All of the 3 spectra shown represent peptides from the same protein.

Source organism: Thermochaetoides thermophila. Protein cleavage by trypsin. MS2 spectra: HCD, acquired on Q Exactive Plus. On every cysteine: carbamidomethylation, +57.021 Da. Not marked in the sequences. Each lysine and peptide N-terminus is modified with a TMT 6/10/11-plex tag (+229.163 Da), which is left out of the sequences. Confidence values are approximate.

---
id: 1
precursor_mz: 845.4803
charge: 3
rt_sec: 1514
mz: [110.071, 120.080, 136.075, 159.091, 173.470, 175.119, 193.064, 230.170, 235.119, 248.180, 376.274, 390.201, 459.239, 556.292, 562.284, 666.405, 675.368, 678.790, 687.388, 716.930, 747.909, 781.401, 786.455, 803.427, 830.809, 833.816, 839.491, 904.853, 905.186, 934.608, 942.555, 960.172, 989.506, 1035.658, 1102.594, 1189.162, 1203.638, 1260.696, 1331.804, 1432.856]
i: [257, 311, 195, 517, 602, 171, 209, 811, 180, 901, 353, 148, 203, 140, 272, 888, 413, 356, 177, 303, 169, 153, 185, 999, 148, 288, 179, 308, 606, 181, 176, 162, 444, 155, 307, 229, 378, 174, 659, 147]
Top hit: CTALQWLTPAQTSNKK - 99%
Labelled peaks: 803.43 (b5) | 666.41 (y8++) | 230.17 (cleaved tag) | 1331.80 (y8) | 159.09 (Imm-W) | 989.51 (b6) | 675.37 (b4) | 1203.64 (b8) | 376.27 (y1) | 1102.59 (b7) | 716.93 (y9++) | 562.28 (b3) | 934.61 (y4) | 1035.66 (y5) | 390.20 (b1) | 1432.86 (y9)

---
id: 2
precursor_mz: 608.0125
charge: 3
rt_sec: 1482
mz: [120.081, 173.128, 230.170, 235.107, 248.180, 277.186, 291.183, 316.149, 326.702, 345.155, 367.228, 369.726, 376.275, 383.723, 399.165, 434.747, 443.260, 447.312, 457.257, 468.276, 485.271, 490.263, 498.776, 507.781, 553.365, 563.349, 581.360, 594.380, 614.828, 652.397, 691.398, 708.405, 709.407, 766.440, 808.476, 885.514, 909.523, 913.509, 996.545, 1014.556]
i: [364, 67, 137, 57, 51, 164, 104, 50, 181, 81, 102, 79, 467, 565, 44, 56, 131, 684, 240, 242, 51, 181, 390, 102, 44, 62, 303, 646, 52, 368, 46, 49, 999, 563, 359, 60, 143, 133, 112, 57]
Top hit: HTIANFTVDFAK - 99%
Labelled peaks: 709.41 (y4) | 447.31 (y2) | 594.38 (y3) | 383.72 (b5++) | 766.44 (b5) | 376.28 (y1) | 498.78 (b7-H2O++) | 652.40 (b4) | 120.08 (Imm-F) | 808.48 (y5) | 581.36 (b3) | 468.28 (b2) | 457.26 (b6++) | 326.70 (b4++) | 909.52 (y6) | 230.17 (cleaved tag) | 913.51 (b6) | 996.55 (b7-H2O) | 291.18 (b3++) | 507.78 (b7++) | 367.23 (b1) | 563.35 (b3-H2O) | 885.51 (a6) | 1014.56 (b7) | 614.83 (b9++) | 316.15 (TVD internal) | 691.40 (y4-H2O) | 553.37 (a3)

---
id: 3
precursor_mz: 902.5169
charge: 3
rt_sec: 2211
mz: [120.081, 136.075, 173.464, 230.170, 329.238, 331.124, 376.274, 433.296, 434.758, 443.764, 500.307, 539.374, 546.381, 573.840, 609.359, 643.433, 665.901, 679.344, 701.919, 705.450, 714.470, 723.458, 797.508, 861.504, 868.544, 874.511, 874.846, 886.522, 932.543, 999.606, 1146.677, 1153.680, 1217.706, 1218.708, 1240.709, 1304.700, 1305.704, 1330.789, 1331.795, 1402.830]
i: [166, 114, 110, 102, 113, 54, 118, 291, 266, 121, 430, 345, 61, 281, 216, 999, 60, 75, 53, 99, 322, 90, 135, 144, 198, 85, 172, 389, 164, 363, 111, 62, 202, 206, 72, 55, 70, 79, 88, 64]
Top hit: VPIPSYLFALASGDIAM(+15.99)APIGK - 99%
Labelled peaks: 643.43 (y4) | 886.52 (b6) | 999.61 (b7) | 539.37 (b3) | 714.47 (y5) | 433.30 (y2) | 1218.71 (b9 iso1) | 1217.71 (b9) | 868.54 (y7-CH4SO) | 120.08 (Imm-F) | 932.54 (y7) | 861.50 (y6) | 797.51 (y6-CH4SO) | 376.27 (y1) | 136.08 (Imm-Y) | 329.24 (b1) | 1146.68 (b8) | 230.17 (cleaved tag) | 705.45 (b5-H2O) | 723.46 (b5) | 1331.80 (b10 iso1) | 1330.79 (b10) | 679.34 (PSYLFA internal) | 1240.71 (y11-CH4SO) | 1305.70 (y11 iso1) | 1153.68 (y10-CH4SO) | 546.38 (y3) | 1304.70 (y11) | 331.12 (ASGD internal)

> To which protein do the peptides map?
Peptidase M1 leukotriene A4 hydrolase/aminopeptidase C-terminal domain-containing protein (CTHT_0062520, G0SE57, Chaetomium thermophilum).

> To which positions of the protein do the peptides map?
HTIANFTVDFAK (20-31), CTALQWLTPAQTSNKK (113-128), VPIPSYLFALASGDIAMAPIGK (193-214).

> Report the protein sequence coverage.
Together they cover 50 out of 612 residues (8%).